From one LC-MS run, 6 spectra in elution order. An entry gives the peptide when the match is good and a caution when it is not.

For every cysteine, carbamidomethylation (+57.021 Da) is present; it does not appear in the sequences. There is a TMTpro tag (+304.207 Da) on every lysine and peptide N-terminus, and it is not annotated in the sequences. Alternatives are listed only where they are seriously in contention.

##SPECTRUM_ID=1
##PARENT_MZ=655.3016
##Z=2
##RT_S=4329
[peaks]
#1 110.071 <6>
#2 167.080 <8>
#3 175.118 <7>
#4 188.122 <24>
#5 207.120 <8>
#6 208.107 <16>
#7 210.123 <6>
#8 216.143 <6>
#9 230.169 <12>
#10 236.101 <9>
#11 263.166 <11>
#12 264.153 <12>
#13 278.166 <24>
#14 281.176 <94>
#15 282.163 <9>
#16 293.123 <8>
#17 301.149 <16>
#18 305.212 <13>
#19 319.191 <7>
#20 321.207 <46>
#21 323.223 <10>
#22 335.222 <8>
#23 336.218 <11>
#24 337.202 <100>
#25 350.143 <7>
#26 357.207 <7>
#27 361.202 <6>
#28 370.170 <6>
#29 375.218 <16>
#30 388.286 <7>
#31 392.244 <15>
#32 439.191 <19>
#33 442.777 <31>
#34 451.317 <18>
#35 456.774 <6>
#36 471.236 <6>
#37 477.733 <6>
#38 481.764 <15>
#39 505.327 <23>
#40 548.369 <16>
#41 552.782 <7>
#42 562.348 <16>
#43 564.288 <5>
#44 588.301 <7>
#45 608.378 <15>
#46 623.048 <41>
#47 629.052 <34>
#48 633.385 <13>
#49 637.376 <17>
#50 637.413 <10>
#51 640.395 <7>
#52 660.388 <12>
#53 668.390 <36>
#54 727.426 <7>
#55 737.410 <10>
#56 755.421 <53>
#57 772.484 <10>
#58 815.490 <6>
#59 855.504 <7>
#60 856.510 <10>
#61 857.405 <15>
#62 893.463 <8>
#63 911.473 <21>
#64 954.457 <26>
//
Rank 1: SLYSSS[Phospho]PGGA (prob. 0.98)
What each peak is: y4 301.149 | intact tag 305.212 | y5-98 370.170 | b1 392.244 | b2 505.327 | a3 640.395 | b3 668.390 | a4 727.426 | b4-18 737.410 | b4 755.421 | b6-98 911.473

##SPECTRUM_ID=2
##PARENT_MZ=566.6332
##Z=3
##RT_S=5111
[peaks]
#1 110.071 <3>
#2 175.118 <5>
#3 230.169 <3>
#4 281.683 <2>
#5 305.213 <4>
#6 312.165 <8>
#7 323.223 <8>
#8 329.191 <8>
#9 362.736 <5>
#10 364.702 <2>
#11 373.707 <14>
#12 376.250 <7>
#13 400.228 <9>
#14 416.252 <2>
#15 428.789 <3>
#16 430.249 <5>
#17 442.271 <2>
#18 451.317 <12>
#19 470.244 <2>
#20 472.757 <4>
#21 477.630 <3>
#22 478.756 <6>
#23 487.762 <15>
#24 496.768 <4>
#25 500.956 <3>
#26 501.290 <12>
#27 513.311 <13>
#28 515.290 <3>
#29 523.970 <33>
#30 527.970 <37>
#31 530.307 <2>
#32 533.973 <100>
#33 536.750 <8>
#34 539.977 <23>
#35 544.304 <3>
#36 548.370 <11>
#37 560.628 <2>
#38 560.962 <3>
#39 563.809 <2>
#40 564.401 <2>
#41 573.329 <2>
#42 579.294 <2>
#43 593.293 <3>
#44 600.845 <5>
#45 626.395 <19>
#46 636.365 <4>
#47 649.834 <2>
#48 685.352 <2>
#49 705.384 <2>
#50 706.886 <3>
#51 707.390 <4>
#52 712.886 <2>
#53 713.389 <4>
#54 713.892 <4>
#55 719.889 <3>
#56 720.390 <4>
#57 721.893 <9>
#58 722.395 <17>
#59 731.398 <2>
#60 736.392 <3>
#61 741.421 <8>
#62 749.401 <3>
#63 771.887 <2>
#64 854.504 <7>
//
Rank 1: RESS[Phospho]LDILAPGR (prob. 0.75); or RES[Phospho]SLDILAPGR (prob. 0.25)
Localization is not certain.
What each peak is, taking the likeliest candidate: y1 175.118 | intact tag 305.213 | y3-17 312.165 | y3 329.191 | b4-98^2 373.707 | y4 400.228 | b5-98^2 430.249 | b6-98^2 487.762 | y5 513.311 | parent-98^3 533.973 | b6^2 536.750 | b7-98^2 544.304 | parent-18^3 560.628 | parent-17^3 560.962 | b2-17 573.329 | b7^2 593.293 | b8-98^2 600.845 | y6 626.395 | b9-98^2 636.365 | b8^2 649.834 | b9^2 685.352 | y7 741.421 | y8 854.504

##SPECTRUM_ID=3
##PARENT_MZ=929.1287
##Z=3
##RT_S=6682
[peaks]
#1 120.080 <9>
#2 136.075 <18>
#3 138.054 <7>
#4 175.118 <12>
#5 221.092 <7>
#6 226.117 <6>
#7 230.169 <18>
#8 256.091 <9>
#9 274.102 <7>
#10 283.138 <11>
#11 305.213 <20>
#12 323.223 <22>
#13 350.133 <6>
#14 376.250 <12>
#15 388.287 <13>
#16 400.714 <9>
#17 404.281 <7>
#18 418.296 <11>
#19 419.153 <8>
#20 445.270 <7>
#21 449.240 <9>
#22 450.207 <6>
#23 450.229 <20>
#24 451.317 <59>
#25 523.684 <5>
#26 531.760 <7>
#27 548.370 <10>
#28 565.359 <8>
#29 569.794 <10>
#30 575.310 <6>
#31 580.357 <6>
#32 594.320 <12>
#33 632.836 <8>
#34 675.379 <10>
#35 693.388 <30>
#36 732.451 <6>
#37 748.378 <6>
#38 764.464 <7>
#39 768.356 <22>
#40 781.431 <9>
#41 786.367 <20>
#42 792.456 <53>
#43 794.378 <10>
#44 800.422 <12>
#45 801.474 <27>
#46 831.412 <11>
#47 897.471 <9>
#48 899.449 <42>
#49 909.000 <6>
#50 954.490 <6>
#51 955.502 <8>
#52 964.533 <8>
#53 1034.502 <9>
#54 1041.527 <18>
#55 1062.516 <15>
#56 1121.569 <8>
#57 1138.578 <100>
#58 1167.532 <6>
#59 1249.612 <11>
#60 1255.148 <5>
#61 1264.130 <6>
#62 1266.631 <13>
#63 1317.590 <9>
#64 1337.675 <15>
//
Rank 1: AS[Phospho]GSVLYGESLAQPSGPPQGELTR (prob. 0.95)
What each peak is: Y immonium 136.075 | y1 175.118 | YG internal 221.092 | QP internal 226.117 | GES-18 internal 256.091 | GES internal 274.102 | PQG internal 283.138 | intact tag 305.213 | YGE internal 350.133 | b1 376.250 | y7^2 400.714 | b2-98 445.270 | y8^2 449.240 | y11^2 569.794 | y5 575.310 | y22^3 748.378 | b5-18 768.356 | b5 786.367 | y7 800.422 | b6-98 801.474 | y8 897.471 | b6 899.449 | y9 954.490 | b7-98 964.533 | y10 1041.527 | b7 1062.516 | y11 1138.578 | y12-17 1249.612 | y12 1266.631 | b10-18 1317.590 | y13 1337.675

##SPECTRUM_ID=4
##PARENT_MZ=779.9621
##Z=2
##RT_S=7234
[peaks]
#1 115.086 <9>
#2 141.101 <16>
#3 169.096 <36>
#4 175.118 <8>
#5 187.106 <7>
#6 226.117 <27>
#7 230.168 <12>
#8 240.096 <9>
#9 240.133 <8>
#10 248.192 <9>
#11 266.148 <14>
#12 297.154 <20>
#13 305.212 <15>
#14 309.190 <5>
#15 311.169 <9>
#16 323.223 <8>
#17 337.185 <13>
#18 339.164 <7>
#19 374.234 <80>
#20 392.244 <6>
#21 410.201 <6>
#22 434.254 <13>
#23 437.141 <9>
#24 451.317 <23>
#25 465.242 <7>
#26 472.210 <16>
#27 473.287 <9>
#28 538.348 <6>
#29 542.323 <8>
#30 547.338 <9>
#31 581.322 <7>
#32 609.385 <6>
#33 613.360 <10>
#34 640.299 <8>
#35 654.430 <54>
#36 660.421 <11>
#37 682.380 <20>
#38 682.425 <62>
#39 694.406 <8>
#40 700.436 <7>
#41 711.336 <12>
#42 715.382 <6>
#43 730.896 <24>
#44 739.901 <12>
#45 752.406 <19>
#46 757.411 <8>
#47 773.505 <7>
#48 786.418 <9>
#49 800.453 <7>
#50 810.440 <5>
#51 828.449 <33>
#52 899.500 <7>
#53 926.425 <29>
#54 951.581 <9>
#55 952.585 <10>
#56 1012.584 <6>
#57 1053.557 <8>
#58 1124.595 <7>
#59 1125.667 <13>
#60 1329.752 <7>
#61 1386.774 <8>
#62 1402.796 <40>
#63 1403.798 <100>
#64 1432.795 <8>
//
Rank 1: Q[Deamidated]LLLAGLQNAGR (prob. 0.85)
What each peak is: y1 175.118 | intact tag 305.212 | b1 434.254 | b2 547.338 | b3 660.421 | y7 715.382 | b4 773.505 | y8 786.418 | y9 899.500 | y10 1012.584 | y11 1125.667

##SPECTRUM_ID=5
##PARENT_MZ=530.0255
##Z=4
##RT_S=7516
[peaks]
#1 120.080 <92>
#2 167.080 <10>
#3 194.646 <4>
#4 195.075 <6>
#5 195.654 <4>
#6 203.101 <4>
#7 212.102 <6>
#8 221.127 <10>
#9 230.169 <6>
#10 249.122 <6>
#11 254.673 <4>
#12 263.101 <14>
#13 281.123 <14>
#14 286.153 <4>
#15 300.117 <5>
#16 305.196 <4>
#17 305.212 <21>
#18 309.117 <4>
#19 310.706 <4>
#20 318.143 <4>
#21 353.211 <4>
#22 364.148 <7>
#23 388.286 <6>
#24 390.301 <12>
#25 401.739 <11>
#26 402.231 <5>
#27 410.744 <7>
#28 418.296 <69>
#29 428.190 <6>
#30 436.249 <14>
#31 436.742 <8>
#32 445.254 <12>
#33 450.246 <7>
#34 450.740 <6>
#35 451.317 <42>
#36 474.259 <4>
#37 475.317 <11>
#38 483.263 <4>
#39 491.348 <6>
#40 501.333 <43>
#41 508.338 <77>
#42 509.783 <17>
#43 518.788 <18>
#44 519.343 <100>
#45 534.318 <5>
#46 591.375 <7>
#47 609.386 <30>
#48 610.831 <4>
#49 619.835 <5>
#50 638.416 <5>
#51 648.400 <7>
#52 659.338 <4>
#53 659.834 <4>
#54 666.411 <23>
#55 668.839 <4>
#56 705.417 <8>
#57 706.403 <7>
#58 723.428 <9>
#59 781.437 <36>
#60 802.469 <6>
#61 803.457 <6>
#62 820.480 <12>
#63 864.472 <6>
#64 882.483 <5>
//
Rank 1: LTFDTTFS[Phospho]PNTGK (prob. 0.95)
What each peak is: F immonium 120.080 | TT internal 203.101 | PN internal 212.102 | TF-28 internal 221.127 | TF internal 249.122 | y2^2 254.673 | FD internal 263.101 | y3^2 305.196 | intact tag 305.212 | y4-18^2 353.211 | TFD internal 364.148 | a1 390.301 | y5-18^2 401.739 | y5-17^2 402.231 | y5^2 410.744 | b1 418.296 | y6-98^2 445.254 | y1 451.317 | a2 491.348 | b2-18 501.333 | y2 508.338 | y7-98^2 518.788 | b2 519.343 | y3-18 591.375 | y3 609.386 | y9-98^2 619.835 | a3 638.416 | b3-18 648.400 | b3 666.411 | y4-18 705.417 | y4-17 706.403 | y4 723.428 | b4 781.437 | y5-18 802.469 | y5-17 803.457 | y5 820.480 | b5-18 864.472 | b5 882.483

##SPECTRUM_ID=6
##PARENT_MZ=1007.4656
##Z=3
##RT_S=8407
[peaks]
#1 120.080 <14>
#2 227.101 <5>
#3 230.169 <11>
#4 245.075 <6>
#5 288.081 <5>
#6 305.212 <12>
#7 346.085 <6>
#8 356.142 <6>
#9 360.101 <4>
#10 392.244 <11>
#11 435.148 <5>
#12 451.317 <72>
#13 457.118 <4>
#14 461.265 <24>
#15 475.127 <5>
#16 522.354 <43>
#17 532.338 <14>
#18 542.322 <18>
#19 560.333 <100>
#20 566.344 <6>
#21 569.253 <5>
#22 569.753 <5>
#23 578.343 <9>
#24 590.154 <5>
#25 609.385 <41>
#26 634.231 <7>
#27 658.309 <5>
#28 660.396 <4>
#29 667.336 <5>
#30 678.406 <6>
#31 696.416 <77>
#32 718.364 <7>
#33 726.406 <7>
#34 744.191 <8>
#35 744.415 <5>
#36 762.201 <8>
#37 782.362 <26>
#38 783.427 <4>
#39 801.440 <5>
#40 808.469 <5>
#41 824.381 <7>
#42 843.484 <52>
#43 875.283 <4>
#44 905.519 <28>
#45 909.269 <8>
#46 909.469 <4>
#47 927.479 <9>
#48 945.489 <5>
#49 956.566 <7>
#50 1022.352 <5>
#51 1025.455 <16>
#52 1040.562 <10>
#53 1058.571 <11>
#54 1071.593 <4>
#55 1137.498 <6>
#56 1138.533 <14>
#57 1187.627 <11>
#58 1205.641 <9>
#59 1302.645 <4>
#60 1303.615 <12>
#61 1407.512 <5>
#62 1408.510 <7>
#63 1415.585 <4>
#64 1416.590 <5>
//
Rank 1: SS[Phospho]VPSGGSLFGDDEDDDLFSSAK (prob. 0.95)
What each peak is: F immonium 120.080 | DE internal 245.075 | GDD internal 288.081 | intact tag 305.212 | DDD internal 346.085 | DDE internal 360.101 | b1 392.244 | FGDD internal 435.148 | y1 451.317 | b2-98 461.265 | DDED internal 475.127 | y2 522.354 | b3-98 560.333 | y3 609.385 | b3 658.309 | y4-18 678.406 | y4 696.416 | b5-98 744.415 | b6-98 801.440 | b5-18 824.381 | y5 843.484 | b8-98 945.489 | y6 956.566 | b8-18 1025.455 | b9-98 1058.571 | y7 1071.593 | b9-18 1138.533 | b10-98 1205.641 | b10 1303.615

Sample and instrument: Experimental condition: fraction: 6. The enzyme used for digestion was trypsin. The spectra were recorded with HCD fragmentation.